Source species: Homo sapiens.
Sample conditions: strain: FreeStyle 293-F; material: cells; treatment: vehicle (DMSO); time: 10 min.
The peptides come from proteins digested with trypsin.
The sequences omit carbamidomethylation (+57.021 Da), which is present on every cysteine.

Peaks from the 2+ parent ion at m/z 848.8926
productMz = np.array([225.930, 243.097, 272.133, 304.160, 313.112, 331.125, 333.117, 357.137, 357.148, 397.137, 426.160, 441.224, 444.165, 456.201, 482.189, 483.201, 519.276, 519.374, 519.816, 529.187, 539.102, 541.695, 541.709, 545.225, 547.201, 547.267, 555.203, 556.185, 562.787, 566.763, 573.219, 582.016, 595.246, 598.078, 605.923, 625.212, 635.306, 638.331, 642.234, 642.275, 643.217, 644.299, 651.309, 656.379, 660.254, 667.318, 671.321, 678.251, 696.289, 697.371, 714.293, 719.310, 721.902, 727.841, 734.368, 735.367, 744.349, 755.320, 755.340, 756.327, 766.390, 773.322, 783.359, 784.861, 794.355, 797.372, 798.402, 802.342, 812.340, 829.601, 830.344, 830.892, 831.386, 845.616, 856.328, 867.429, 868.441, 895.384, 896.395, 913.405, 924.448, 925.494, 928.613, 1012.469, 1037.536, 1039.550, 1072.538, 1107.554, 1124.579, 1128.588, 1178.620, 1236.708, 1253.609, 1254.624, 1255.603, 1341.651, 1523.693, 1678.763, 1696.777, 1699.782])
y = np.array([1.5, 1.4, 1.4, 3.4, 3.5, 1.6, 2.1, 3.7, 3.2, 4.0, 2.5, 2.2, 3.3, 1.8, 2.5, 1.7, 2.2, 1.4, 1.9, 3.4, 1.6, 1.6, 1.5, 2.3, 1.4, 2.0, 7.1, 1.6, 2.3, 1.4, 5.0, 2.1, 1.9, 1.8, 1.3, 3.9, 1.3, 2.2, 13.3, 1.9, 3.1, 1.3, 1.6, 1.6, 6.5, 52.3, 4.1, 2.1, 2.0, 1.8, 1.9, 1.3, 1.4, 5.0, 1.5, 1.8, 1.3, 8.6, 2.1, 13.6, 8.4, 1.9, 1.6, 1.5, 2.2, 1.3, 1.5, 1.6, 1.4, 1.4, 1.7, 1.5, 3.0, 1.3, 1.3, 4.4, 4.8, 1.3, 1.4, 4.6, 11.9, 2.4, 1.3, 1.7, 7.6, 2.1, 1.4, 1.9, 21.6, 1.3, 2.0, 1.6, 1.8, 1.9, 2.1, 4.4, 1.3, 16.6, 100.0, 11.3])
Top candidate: (ac)-AENSESLGTVPEHER (99%)
Modified residues: acetylation on the N-terminus
Formula: C69H109N21O29
Monoisotopic mass: 1695.7700 Da
Mass error: +0.4 ppm
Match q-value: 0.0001
Protein: Exocyst complex component 6 (EXOC6, Q8TAG9)
Neutral mass: 1695.771 Da
Order not fixed by the main ion series: A1-E2, P11-E12, E14-R15
Matched peaks:
  243.10 b_2
  304.16 y_2
  313.11 internal ENS-H2O
  331.13 internal ENS
  357.14 b_3
  426.16 b_4-H2O
  441.22 y_3
  444.17 b_4
  519.28 y_9(2+)
  555.20 b_5-H2O
  556.19 b_5-NH3
  562.79 y_10(2+)
  573.22 b_5
  642.23 b_6-H2O
  643.22 b_6-NH3
  660.25 b_6
  667.32 y_5
  727.84 y_13(2+)
  755.32 b_7-H2O
  766.39 y_6
  773.32 b_7
  783.36 y_14-H2O(2+)
  812.34 b_8-H2O
  830.34 b_8
  867.43 y_7
  913.41 b_9-H2O
  924.45 y_8
  1012.47 b_10-H2O
  1037.54 y_9
  1107.55 y_10-NH3
  1124.58 y_10
  1253.61 y_11
  1696.78 precursor